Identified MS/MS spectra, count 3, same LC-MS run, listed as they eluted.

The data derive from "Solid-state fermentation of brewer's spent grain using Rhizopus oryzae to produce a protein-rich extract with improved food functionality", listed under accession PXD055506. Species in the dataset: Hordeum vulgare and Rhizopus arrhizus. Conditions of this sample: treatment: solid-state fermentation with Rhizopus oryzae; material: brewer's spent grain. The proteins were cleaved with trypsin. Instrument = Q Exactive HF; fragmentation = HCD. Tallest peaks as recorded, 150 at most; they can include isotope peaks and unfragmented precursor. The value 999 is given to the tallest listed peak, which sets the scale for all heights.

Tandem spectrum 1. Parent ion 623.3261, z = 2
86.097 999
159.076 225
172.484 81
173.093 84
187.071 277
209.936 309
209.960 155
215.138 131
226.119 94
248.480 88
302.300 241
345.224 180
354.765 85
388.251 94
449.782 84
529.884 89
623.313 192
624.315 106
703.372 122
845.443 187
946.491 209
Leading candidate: DALTAANSNLQK (prob. 90%)
Chemical formula: C51H88N16O20; Error: +1.3 ppm; Share of listed intensity explained: 58%
Fragment assignments: 86.097: immonium L/I; 159.076: a2; 173.093: internal-TA; 187.071: b2; 215.138: internal-LT; 388.251: y3; 703.372: y6; 845.443: y8; 946.491: y9

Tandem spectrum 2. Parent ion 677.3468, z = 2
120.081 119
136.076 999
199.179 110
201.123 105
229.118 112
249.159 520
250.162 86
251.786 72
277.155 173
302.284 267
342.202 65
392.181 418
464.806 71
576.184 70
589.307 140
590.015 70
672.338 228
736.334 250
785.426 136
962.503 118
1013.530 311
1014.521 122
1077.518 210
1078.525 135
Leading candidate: YLDLIM(ox)NSNVR (prob. 90%)
Chemical formula: C58H96N16O19S; Error: +2.4 ppm; Share of listed intensity explained: 82%
Fragment assignments: 136.076: immonium Y; 201.123: internal-LD-CO; 229.118: internal-LD; 249.159: a2; 250.162: a2 isotope; 277.155: b2; 342.202: internal-LDL; 392.181: b3; 589.307: y5; 672.338: y6-CH4SO; 736.334: y6; 785.426: y7-CH4SO; 962.503: y8; 1013.530: y9-CH4SO; 1077.518: y9; 1078.525: y9 isotope

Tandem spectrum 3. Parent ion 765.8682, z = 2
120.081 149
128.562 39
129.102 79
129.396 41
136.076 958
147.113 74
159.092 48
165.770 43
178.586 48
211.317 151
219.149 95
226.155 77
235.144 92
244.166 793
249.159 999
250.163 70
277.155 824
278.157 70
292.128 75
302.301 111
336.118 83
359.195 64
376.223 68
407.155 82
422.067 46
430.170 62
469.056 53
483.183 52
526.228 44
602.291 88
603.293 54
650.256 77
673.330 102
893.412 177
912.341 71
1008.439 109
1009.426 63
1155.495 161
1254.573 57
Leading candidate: LYVFDGYAGWDPK (prob. 99%)
Chemical formula: C75H99N15O20; Error: +1.8 ppm; Share of listed intensity explained: 85%
Fragment assignments: 120.081: immonium F; 129.102: y1-H2O; 136.076: immonium Y; 147.113: y1; 159.092: immonium W; 226.155: y2-H2O; 244.166: y2; 249.159: a2; 250.163: a2 isotope; 277.155: b2; 278.157: b2 isotope; 292.128: internal-GYA; 336.118: internal-DGY; 359.195: y3; 376.223: b3; 407.155: internal-DGYA; 430.170: internal-AGWD; 483.183: internal-FDGY; 602.291: y5; 603.293: y5 isotope; 673.330: y6; 893.412: y8; 1008.439: y9; 1155.495: y10; 1254.573: y11